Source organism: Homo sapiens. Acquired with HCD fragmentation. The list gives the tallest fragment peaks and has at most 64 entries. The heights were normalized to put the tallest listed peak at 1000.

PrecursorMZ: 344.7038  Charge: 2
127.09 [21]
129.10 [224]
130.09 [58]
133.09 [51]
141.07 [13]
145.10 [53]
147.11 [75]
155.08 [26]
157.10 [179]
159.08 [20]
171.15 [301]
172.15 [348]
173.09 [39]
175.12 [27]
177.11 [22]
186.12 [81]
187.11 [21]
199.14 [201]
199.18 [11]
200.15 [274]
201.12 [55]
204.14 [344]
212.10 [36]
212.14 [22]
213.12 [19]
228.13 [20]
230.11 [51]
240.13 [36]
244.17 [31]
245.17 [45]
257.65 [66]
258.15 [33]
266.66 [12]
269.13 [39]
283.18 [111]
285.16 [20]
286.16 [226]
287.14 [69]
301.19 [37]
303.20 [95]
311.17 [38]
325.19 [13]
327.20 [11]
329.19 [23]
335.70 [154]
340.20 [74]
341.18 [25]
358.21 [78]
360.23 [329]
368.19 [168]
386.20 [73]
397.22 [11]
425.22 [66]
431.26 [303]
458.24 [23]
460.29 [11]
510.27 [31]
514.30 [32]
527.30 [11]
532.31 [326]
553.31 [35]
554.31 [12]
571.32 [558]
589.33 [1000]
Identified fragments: 129.10: a(2) | 130.09: y(1)-NH3 | 141.07: int. GT-H2O | 145.10: int. TA-CO | 147.11: y(1) | 155.08: int. TA-H2O | 157.10: b(2) | 159.08: int. GT | 173.09: int. TA | 186.12: y(2)-H2O | 187.11: y(2)-NH3 | 204.14: y(2) | 212.10: int. GTA-H2O | 228.13: int. AGV | 230.11: int. GTA | 240.13: b(3)-H2O | 257.65: y(6)-H2O++ | 258.15: b(3) | 266.66: y(6)++ | 285.16: int. AGVG | 286.16: y(7)-H2O++ | 287.14: int. GTAG | 301.19: a(4) | 303.20: y(3) | 311.17: b(4)-H2O | 329.19: b(4) | 335.70: prec-H2O++ | 358.21: a(5) | 360.23: y(4) | 368.19: b(5)-H2O | 386.20: b(5) | 431.26: y(5) | 514.30: y(6)-H2O | 532.31: y(6) | 571.32: y(7)-H2O | 589.33: y(7)
Putative IDs:
  VGTAGVGK | near certain
Elemental formula: C29H53N9O10; Monoisotopic mass: 687.3915 Da; Precursor mass error: +2.2 ppm; Explained intensity: 72%; Protein: GTP-binding protein Di-Ras3 (DIRAS3, O95661); Location: 43-50; Protein's organism: Homo sapiens; Stretches of unproven order: none